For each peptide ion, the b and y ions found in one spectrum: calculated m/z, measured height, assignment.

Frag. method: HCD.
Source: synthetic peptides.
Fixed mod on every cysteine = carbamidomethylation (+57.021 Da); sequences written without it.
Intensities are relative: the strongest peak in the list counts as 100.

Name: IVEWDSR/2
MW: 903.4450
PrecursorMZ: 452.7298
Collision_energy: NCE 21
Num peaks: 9
213.160 41 b2
262.151 10 y2
342.202 6 b3
346.654 2 y5++
377.178 5 y3
396.188 3 y6++
563.257 18 y4
692.300 100 y5
791.368 16 y6

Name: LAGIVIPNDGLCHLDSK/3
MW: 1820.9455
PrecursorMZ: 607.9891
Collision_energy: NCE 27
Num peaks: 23
147.113 2 y1
185.128 14 b2
234.145 10 y2
242.150 20 b3
349.172 2 y3
355.234 7 b4
454.302 7 b5
462.256 1 y4
567.386 1 b6
579.764 2 y10++
599.315 3 y5
628.290 100 y11++
684.832 27 y12++
734.367 13 y13++
759.345 2 y6
790.909 2 y14++
819.419 21 y15++
854.938 4 y16++
929.451 4 y8
1044.478 2 y9
1158.521 2 y10
1255.574 33 y11
1368.658 2 y12

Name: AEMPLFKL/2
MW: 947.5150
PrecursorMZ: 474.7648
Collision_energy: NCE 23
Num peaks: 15
132.102 4 y1
201.087 75 b2
260.197 9 y2
309.205 8 y5++
332.127 18 b3
374.725 36 y6++
407.265 5 y3
439.246 1 y7++
520.349 3 y4
542.264 2 b5
617.402 100 y5
689.333 9 b6
748.443 59 y6
817.428 3 b7
877.485 3 y7

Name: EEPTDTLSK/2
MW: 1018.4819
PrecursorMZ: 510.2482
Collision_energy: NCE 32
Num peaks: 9
147.113 4 y1
234.145 9 y2
259.092 10 b2
347.229 4 y3
381.206 100 y7++
448.277 8 y4
563.304 13 y5
664.351 21 y6
761.404 50 y7

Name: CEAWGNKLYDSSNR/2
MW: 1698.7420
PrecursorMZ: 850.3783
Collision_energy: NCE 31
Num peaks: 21
175.119 18 y1
290.081 55 b2
361.118 100 b3
376.194 5 y3
463.226 77 y4
547.197 14 b4
577.283 9 y10++
578.253 23 y5
604.218 14 b5
670.323 32 y11++
705.842 50 y12++
741.316 59 y6
770.363 5 y13++
854.400 59 y7
959.440 14 b8
982.495 27 y8
1096.538 27 y9
1153.560 95 y10
1237.531 18 b10
1339.639 36 y11
1410.676 18 y12

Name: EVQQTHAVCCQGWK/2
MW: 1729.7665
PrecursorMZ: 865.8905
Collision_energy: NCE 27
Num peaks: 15
147.113 34 y1
357.177 21 b3
390.214 39 y3
586.283 27 b5
623.776 24 y10++
687.806 20 y11++
751.835 54 y12++
792.838 26 b13++
794.379 42 b7
838.333 59 y6
893.448 25 b8
937.402 53 y7
1008.439 59 y8
1145.498 100 y9
1246.546 45 y10

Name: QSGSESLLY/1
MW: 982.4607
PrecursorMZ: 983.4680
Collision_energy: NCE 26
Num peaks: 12
182.081 2 y1
216.098 8 b2
273.119 6 b3
295.165 9 y2
360.151 13 b4
408.249 5 y3
489.194 41 b5
495.281 5 y4
576.226 30 b6
689.310 100 b7
768.377 6 y7
802.394 97 b8

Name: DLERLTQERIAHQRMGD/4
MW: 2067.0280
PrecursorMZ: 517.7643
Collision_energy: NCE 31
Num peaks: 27
134.045 6 y1
191.066 2 y2
229.118 7 b2
257.635 2 b4++
361.854 2 y9+++
372.166 7 y6++
478.208 9 y4
481.237 2 y12+++
488.264 7 b12+++
514.262 13 b4
530.950 4 b13+++
542.277 4 y9++
570.965 11 y14+++
571.302 13 b9++
582.983 6 b14+++
606.266 31 y5
606.799 9 y10++
613.980 100 y15+++
627.346 6 b5
627.844 4 b10++
645.671 9 b16+++
651.674 15 y16+++
663.362 41 b11++
670.828 13 y11++
721.352 6 y12++
731.892 9 b12++
743.325 2 y6